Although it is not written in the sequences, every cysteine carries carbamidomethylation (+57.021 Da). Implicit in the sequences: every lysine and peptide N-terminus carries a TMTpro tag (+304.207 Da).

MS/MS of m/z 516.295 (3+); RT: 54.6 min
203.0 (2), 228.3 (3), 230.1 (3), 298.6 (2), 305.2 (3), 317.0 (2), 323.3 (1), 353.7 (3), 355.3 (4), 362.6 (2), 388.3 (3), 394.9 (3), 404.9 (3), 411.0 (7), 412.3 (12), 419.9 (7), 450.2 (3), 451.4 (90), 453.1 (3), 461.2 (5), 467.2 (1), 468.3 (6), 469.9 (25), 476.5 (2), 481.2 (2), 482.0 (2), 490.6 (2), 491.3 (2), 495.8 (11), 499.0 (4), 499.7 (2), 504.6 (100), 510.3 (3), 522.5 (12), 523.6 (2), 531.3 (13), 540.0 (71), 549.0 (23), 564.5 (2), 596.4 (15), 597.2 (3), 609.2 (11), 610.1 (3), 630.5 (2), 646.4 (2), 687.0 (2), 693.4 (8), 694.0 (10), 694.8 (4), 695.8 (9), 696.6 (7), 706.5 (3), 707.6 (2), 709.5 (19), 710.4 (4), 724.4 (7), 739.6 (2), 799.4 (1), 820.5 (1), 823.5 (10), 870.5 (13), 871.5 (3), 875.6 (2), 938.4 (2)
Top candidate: YQLNDSAK (99%)
Calculated monoisotopic mass: 1545.8648 Da
Bond coverage: 7 of 7
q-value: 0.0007
Protein: Guanine nucleotide-binding protein G(o) subunit alpha (Gnao1, P18872)
Protein positions: 147-154
Taxon: Mus musculus
Neutral mass: 1545.863 Da
Peak identities:
203.0 2 ?
228.3 3 ?
230.1 3 ?
298.6 2 ?
305.2 3 y3++
317.0 2 ?
323.3 1 ?
353.7 3 ?
355.3 4 ?
362.6 2 ?
388.3 3 ?
394.9 3 ?
404.9 3 ?
411.0 7 ?
412.3 12 b4++
419.9 7 y5++
450.2 3 ?
451.4 90 y1
453.1 3 ?
461.2 5 ?
467.2 1 ?
468.3 6 b1
469.9 25 b5++
476.5 2 y6++
481.2 2 ?
482.0 2 ?
490.6 2 ?
491.3 2 ?
495.8 11 ?
499.0 4 ?
499.7 2 ?
504.6 100 b6-H2O++
510.3 3 ?
522.5 12 y2
523.6 2 y2 iso1
531.3 13 y7-H2O++
540.0 71 b7-H2O++
549.0 23 b7++
564.5 2 ?
596.4 15 b2
597.2 3 ?
609.2 11 ?
610.1 3 ?
630.5 2 ?
646.4 2 ?
687.0 2 ?
693.4 8 ?
694.0 10 ?
694.8 4 ?
695.8 9 ?
696.6 7 ?
706.5 3 ?
707.6 2 ?
709.5 19 b3
710.4 4 b3 iso1
724.4 7 y4
739.6 2 ?
799.4 1 ?
820.5 1 ?
823.5 10 b4
870.5 13 ?
871.5 3 ?
875.6 2 ?
938.4 2 ?

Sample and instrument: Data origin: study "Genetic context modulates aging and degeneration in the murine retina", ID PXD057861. The sample is from Mus musculus. Cleavage enzyme: trypsin. Spectra from Orbitrap Eclipse, fragmentation method CID. Fragment m/z values are accurate only to about 0.5.